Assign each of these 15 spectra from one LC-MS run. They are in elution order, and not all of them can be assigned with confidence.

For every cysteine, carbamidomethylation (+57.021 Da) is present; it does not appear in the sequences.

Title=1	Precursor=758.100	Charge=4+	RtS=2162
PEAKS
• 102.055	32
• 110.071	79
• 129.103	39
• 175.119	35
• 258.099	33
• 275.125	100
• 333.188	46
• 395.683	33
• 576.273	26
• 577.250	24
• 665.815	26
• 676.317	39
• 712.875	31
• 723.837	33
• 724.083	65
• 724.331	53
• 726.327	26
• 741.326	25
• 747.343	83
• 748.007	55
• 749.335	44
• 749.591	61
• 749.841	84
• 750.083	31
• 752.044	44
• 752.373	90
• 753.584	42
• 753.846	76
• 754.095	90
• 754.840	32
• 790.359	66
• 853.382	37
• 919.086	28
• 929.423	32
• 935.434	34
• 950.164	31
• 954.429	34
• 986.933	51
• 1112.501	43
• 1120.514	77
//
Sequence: HHGSTGVNPGIDTHNQQHGTTGGYAGDTGR (fairly high, 90%)
Mods: none | Molecular formula: C123H185N45O46 | Calculated mass: 3028.3520 Da | Order taken from the database: G3-G6, P9-I11, T13-H18, G19-T20, G22-Y24, A25-D27, T28-G29
Matched peaks: 110.071 is imm H; 175.119 is y1+; 275.125 is b2+; 333.188 is y3+; 395.683 is b8++; 576.273 is y6+; 577.250 is b6+; 676.317 is b7+; 723.837 is y29++++; 724.083 is y29++++ iso1; 724.331 is y29++++ iso2; 726.327 is b21+++; 747.343 is y22+++; 753.584 is parent-H2O++++; 753.846 is parent-NH3++++; 754.095 is parent-NH3++++ iso1; 790.359 is b8+; 853.382 is y9+; 919.086 is y28+++; 929.423 is y18++; 954.429 is y10+; 986.933 is y19++; 1112.501 is y12+; 1120.514 is y22++

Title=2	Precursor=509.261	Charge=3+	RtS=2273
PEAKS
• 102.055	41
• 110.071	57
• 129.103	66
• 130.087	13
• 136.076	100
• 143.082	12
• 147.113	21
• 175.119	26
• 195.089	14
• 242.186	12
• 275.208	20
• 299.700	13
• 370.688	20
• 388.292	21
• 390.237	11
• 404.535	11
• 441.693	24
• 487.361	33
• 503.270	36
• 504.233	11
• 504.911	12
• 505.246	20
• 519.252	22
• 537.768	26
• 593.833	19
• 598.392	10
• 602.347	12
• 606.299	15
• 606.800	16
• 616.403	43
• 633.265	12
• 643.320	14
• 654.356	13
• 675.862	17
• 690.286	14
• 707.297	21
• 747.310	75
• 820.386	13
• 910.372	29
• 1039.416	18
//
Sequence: SMREEGGYEVIKK (high, 99%)
Mods: none | Molecular formula: C65H108N18O22S | Calculated mass: 1524.7606 Da | Order taken from the database: S1-M2, R3-E5
Matched peaks: 102.055 is imm E; 129.103 is y1-H2O+; 130.087 is y1-NH3+; 136.076 is imm Y; 147.113 is y1+; 242.186 is int IK; 275.208 is y2+; 299.700 is y5-H2O++; 388.292 is y3+; 390.237 is y6++; 487.361 is y4+; 503.270 is y9-NH3++; 598.392 is y5-H2O+; 616.403 is y5+; 633.265 is b5+; 654.356 is y11++; 690.286 is b6+; 747.310 is b7+; 910.372 is b8+; 1039.416 is b9+

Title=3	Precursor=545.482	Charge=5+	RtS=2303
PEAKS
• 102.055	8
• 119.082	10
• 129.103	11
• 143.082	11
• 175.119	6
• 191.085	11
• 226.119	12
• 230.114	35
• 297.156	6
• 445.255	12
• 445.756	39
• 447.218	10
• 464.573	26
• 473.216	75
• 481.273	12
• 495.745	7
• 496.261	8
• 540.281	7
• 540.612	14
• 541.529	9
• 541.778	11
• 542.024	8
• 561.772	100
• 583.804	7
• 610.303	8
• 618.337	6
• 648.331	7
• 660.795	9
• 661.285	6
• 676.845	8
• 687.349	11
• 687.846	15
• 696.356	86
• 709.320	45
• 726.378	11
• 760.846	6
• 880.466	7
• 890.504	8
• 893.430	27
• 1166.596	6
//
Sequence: TQPGKEHVMNPLPQATNPDHKAANK (fairly high, 90%)
Mods: none | Molecular formula: C116H187N37O37S | Calculated mass: 2722.3609 Da | Order taken from the database: T1-Q2, P3-N10, P13-Q14, A15-N17, P18-K25
Matched peaks: 102.055 is imm E; 129.103 is y1-H2O+; 143.082 is int AA; 226.119 is int QP; 230.114 is b2+; 297.156 is int PQA; 464.573 is y13+++; 495.745 is b9-H2O++; 561.772 is b10++; 583.804 is y11++; 610.303 is b11++; 687.349 is y13-H2O++; 687.846 is y13-NH3++; 696.356 is y13++; 880.466 is y8+; 1166.596 is y11+

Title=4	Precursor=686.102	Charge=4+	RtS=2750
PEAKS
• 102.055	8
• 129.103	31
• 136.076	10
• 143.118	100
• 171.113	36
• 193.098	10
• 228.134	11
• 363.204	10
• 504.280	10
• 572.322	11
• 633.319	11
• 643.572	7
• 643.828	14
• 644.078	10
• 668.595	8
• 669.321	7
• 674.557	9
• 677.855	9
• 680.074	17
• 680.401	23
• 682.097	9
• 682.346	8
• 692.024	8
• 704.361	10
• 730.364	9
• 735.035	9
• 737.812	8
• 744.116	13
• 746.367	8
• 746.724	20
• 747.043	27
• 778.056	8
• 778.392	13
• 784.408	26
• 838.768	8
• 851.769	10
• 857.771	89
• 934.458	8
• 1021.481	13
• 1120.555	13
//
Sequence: AVGYLSGKTEETKEKVSETAEATANK (fairly high, 90%)
Mods: none | Molecular formula: C116H193N31O45 | Calculated mass: 2740.3767 Da | Order taken from the database: A1-V2, S6-K15, E18-T19, A22-K26
Matched peaks: 102.055 is imm E; 129.103 is y1-H2O+; 136.076 is imm Y; 143.118 is a2+; 171.113 is b2+; 228.134 is b3+; 504.280 is b5+; 633.319 is y6+; 704.361 is y7+; 746.724 is b21+++; 784.408 is y22+++; 838.768 is y23+++; 857.771 is y24+++; 934.458 is y9+; 1021.481 is y10+; 1120.555 is y11+

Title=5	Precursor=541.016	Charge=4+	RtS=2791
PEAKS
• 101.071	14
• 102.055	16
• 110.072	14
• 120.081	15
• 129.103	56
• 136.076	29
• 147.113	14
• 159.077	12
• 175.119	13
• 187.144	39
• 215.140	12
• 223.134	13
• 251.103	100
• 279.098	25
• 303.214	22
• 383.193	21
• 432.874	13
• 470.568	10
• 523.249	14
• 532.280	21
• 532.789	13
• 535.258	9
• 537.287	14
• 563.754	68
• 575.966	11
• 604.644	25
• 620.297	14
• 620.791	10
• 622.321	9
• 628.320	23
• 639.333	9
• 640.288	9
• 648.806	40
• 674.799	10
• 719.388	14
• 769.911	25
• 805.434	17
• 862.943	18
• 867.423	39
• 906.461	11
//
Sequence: DYASDATDAAKKTKDYAAQK (fairly high, 90%)
Mods: none | Molecular formula: C92H145N25O35 | Calculated mass: 2160.0335 Da | Order taken from the database: D1-Y2, D8-Q19
Matched peaks: 101.071 is imm Q; 129.103 is y1-H2O+; 136.076 is imm Y; 147.113 is y1+; 251.103 is a2+; 279.098 is b2+; 537.287 is y15+++; 604.644 is y17+++; 628.320 is y18+++; 719.388 is y13++; 769.911 is y14++; 805.434 is y15++; 862.943 is y16++; 906.461 is y17++

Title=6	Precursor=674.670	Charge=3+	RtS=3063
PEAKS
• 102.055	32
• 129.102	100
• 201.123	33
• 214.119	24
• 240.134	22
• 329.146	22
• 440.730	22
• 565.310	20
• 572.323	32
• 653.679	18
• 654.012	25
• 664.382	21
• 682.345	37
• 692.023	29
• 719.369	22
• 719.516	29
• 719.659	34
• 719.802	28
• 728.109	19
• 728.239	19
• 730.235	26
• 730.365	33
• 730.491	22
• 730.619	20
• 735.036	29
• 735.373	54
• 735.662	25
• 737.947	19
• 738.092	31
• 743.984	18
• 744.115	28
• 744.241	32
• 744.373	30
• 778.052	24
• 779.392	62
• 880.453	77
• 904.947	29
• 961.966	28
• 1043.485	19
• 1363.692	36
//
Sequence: VNDMAKPEASVTDVDFKR (high, 99%)
Mods: none | Molecular formula: C86H140N24O30S | Calculated mass: 2020.9888 Da | Order taken from the database: M4-K6, P7-S10, T12-D13, D15-R18
Matched peaks: 102.055 is imm E; 214.119 is b2+; 329.146 is b3+; 440.730 is y7++; 565.310 is y4+; 664.382 is y5+; 682.345 is y12++; 880.453 is y7+; 904.947 is y16++; 961.966 is y17++; 1043.485 is b10+; 1363.692 is y12+

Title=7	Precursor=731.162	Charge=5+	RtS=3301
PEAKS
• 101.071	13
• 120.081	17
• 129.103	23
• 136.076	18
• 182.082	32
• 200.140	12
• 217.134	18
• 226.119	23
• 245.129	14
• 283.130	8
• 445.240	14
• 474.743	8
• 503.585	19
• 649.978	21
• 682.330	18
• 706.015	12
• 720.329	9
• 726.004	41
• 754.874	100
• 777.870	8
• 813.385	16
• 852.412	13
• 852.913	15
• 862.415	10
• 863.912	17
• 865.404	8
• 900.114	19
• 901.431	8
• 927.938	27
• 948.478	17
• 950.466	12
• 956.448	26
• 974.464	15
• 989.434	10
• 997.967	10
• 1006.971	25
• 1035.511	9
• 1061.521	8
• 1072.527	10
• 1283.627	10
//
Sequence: FPPQQQQTQPGKEHAMNPVPQFTSPDYKPSNK (fairly high, 90%)
Mods: none | Molecular formula: C162H243N45O50S | Calculated mass: 3650.7576 Da | Order taken from the database: F1-P2, P3-Q4, Q5-N17, P20-Q21, F22-T23, P25-K28, P29-K32
Matched peaks: 101.071 is imm Q; 120.081 is imm F; 129.103 is y1-H2O+; 136.076 is imm Y; 217.134 is a2+; 226.119 is int PQ; 245.129 is b2+; 445.240 is y4+; 474.743 is y8++; 503.585 is y13+++; 649.978 is b17+++; 682.330 is b18+++; 754.874 is y13++; 948.478 is y8+; 974.464 is b17++; 1035.511 is y9+; 1061.521 is y28+++; 1072.527 is b19++; 1283.627 is y11+

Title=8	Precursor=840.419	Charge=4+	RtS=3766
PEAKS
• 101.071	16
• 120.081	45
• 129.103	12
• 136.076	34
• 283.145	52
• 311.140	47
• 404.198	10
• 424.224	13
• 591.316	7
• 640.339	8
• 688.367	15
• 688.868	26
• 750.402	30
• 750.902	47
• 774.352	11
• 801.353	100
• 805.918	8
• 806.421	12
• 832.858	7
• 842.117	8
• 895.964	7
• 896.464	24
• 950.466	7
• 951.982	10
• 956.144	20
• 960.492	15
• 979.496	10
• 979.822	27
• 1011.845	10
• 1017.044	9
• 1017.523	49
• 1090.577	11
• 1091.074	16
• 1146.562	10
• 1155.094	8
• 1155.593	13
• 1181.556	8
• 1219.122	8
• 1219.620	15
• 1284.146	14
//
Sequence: FYLAGNQEQEFLQYQPQKQQGGTQSQKGK (low, 60%)
Matched peaks: 101.071 is imm Q; 120.081 is imm F; 129.103 is y1-H2O+; 136.076 is imm Y; 283.145 is a2+; 311.140 is b2+; 424.224 is b3+; 750.402 is y14++; 750.902 is y14++ iso1; 805.918 is y15-NH3++; 806.421 is y15-NH3++ iso1; 895.964 is y16++

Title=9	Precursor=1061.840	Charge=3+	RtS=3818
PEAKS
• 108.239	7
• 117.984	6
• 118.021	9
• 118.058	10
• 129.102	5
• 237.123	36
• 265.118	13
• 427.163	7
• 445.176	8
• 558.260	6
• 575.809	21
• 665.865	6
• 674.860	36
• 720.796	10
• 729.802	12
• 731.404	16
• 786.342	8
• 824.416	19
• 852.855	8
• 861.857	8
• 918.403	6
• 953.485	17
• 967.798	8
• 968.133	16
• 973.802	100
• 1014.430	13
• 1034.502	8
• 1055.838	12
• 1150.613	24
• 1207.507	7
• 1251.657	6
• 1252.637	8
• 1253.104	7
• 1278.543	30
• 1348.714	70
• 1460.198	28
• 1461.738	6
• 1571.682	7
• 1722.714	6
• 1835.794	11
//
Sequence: TYPSSGSHDQFAPMSELPTPTKPQYTSTK (fairly high, 90%)
Mods: none | Molecular formula: C140H211N35O48S | Calculated mass: 3182.4866 Da | Order taken from the database: T1-Y2, P3-F11, P13-E16, P20-K22, P23-K29
Matched peaks: 129.102 is y1-H2O+; 237.123 is a2+; 265.118 is b2+; 445.176 is int PMSE; 558.260 is int PMSEL; 575.809 is y10++; 674.860 is y12++; 731.404 is y13++; 824.416 is y7+; 852.855 is b16-H2O++; 861.857 is b16++; 918.403 is b17++; 953.485 is y17++; 973.802 is y27+++; 1055.838 is parent-H2O+++; 1150.613 is y10+; 1207.507 is b11+; 1251.657 is y11+; 1278.543 is b12+; 1348.714 is y12+; 1460.198 is y27++; 1722.714 is b16+; 1835.794 is b17+

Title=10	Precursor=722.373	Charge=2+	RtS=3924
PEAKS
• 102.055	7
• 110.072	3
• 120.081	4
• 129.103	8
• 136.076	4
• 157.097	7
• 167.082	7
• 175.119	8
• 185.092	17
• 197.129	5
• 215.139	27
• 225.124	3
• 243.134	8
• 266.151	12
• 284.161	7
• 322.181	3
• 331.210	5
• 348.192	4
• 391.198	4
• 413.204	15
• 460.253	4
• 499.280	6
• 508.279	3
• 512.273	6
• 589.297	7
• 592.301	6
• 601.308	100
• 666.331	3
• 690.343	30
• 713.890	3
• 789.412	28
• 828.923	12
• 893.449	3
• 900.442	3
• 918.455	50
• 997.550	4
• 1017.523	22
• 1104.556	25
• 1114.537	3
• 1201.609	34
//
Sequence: ELPSVEVTEEGVR (high, 99%)
Mods: none | Molecular formula: C61H102N16O24 | Calculated mass: 1442.7253 Da | Order taken from the database: E1-L2, G11-V12
Matched peaks: 102.055 is a1+; 129.103 is int GV-CO; 157.097 is int GV; 167.082 is int PS-H2O; 175.119 is y1+; 185.092 is int PS; 215.139 is a2+; 225.124 is b2-H2O+; 243.134 is b2+; 266.151 is int PSV-H2O; 284.161 is int PSV; 322.181 is b3-H2O+; 331.210 is y3+; 413.204 is int PSVE; 460.253 is y4+; 508.279 is b5-H2O+; 512.273 is int PSVEV; 589.297 is y5+; 592.301 is y11-H2O++; 601.308 is y11++; 690.343 is y6+; 789.412 is y7+; 900.442 is y8-H2O+; 918.455 is y8+; 1017.523 is y9+; 1104.556 is y10+; 1201.609 is y11+

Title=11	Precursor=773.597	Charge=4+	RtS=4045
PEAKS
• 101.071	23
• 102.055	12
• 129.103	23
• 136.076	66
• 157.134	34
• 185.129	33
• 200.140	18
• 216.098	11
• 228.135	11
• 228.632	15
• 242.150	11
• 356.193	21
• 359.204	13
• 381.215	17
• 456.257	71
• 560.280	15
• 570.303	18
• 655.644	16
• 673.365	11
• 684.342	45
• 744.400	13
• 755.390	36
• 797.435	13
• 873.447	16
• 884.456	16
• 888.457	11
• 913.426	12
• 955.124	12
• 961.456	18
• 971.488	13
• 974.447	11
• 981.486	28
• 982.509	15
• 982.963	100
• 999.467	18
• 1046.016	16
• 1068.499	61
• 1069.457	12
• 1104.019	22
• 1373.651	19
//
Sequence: GSYSYGTSYGAPYGTTYETNSSINNPPSR (fairly high, 90%)
Mods: none | Molecular formula: C134H191N35O50 | Calculated mass: 3090.3479 Da | Order taken from the database: G1-A11, P12-N20, P27-R29
Matched peaks: 102.055 is imm E; 136.076 is imm Y; 228.632 is y4++; 359.204 is y3+; 456.257 is y4+; 570.303 is y5+; 684.342 is y6+; 797.435 is y7+; 884.456 is y8+; 971.488 is y9+; 999.467 is y18++; 1068.499 is y10-NH3+

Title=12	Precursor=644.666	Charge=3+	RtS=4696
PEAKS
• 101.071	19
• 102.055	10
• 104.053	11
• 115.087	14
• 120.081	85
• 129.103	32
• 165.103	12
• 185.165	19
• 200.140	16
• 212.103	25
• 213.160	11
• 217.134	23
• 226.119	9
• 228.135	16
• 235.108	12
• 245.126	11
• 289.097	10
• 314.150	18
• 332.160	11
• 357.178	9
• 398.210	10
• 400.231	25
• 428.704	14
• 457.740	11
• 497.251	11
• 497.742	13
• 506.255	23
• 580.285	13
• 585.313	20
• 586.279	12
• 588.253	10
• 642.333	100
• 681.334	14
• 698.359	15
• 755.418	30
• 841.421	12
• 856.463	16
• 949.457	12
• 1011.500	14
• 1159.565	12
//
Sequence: PNPKVFFDMTIGGQPAGR (fairly high, 90%)
Mods: none | Molecular formula: C87H134N24O24S | Calculated mass: 1930.9724 Da | Order taken from the database: P1-N2, P3-M9, G13-Q14, P15-R18
Matched peaks: 101.071 is imm Q; 104.053 is imm M; 120.081 is imm F; 212.103 is b2+; 226.119 is int QP; 228.135 is int IGG; 400.231 is y4+; 580.285 is b10-H2O++; 585.313 is y6+; 642.333 is y7+; 755.418 is y8+; 856.463 is y9+; 1159.565 is b10-H2O+

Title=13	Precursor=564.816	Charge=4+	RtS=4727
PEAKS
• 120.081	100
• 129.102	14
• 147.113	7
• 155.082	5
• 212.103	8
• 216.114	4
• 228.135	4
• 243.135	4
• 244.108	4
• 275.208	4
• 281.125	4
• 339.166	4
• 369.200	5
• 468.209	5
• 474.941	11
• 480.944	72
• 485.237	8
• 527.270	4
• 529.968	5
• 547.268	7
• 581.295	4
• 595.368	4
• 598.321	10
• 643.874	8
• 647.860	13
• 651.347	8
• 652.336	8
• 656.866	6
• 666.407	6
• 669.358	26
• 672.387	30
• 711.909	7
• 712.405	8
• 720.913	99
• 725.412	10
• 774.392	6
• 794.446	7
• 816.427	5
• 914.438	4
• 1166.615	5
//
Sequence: QVQELAFPGSAQDVERLLKK (fairly high, 90%)
Mods: none | Molecular formula: C100H166N28O31 | Calculated mass: 2255.2274 Da | Order taken from the database: Q1-V2, Q3-E4, S10-L18
Matched peaks: 120.081 is imm F; 129.102 is y1-H2O+; 147.113 is y1+; 155.082 is int PG; 228.135 is b2+; 243.135 is int EL; 275.208 is y2+; 339.166 is b3-NH3+; 468.209 is b4-NH3+; 480.944 is y13+++; 485.237 is b4+; 529.968 is y14+++; 581.295 is b5-NH3+; 598.321 is b5+; 643.874 is y11++; 651.347 is b6-H2O+; 652.336 is b6-NH3+; 669.358 is b6+; 672.387 is y12++; 711.909 is y13-H2O++; 712.405 is y13-NH3++; 720.913 is y13++; 794.446 is y14++; 816.427 is b7+
Likely interfering peptide: GWGADDKAIIAILGHR, 3+, precursor 564.98. Ions: 244.108 is b2+; 369.200 is y3+; 595.368 is y5+; 666.407 is y6+; 914.438 is b9+

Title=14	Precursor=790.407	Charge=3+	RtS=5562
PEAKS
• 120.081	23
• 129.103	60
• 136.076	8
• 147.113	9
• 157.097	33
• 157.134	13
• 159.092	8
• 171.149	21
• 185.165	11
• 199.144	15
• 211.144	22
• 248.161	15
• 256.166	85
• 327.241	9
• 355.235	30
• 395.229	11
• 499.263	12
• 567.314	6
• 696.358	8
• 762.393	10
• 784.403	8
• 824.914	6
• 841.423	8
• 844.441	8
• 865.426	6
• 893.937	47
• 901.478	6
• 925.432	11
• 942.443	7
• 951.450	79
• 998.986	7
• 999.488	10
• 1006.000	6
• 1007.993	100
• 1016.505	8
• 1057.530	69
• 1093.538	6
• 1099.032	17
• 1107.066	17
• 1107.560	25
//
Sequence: GVVVIDGSTVRDFVNDETAFTK (high, 99%)
Mods: none | Molecular formula: C104H165N27O36 | Calculated mass: 2368.1911 Da | Order taken from the database: G1-V2, S8-V14, N15-D16, T18-A19
Matched peaks: 120.081 is imm F; 129.103 is a2+; 147.113 is y1+; 157.097 is b2+; 171.149 is int VV-CO; 199.144 is int VV; 248.161 is y2+; 256.166 is b3+; 327.241 is a4+; 355.235 is b4+; 395.229 is y3+; 567.314 is y5+; 696.358 is y6+; 784.403 is parent-H2O+++; 865.426 is y15++; 893.937 is y16++; 925.432 is y8+; 942.443 is y17-H2O++; 951.450 is y17++; 998.986 is y18-H2O++; 999.488 is y18-NH3++; 1007.993 is y18++; 1057.530 is y19++; 1107.066 is y20++; 1107.560 is y20++ iso1

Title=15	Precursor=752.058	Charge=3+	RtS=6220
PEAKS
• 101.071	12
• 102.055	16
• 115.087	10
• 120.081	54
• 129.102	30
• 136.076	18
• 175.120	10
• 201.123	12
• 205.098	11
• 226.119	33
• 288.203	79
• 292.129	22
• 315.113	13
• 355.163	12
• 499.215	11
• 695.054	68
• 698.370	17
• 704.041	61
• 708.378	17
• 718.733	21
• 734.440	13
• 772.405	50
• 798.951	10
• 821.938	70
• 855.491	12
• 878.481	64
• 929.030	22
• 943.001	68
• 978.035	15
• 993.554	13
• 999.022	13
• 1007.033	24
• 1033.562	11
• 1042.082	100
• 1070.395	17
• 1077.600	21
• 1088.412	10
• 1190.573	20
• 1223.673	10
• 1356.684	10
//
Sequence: SGPQELVQQVLSGGWREDIR (fairly high, 90%)
Mods: none | Molecular formula: C97H156N30O32 | Calculated mass: 2253.1502 Da | Order taken from the database: S1-G2, Q9-D18
Matched peaks: 101.071 is imm Q; 102.055 is imm E; 175.120 is y1+; 288.203 is y2+; 355.163 is int PQE; 499.215 is b5+; 704.041 is y18+++; 708.378 is y12++; 772.405 is y13++; 821.938 is y14++; 878.481 is y15++; 943.001 is y16++; 1007.033 is y17++

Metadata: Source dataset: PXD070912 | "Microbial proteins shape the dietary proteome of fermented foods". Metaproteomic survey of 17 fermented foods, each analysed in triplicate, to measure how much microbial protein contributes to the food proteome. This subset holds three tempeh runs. Conditions of this sample: material: tempeh; extract: SDS lysate, S-Trap tryptic peptides. Cleavage enzyme: trypsin. Note that the data were acquired on Orbitrap Exploris 480 with HCD fragmentation.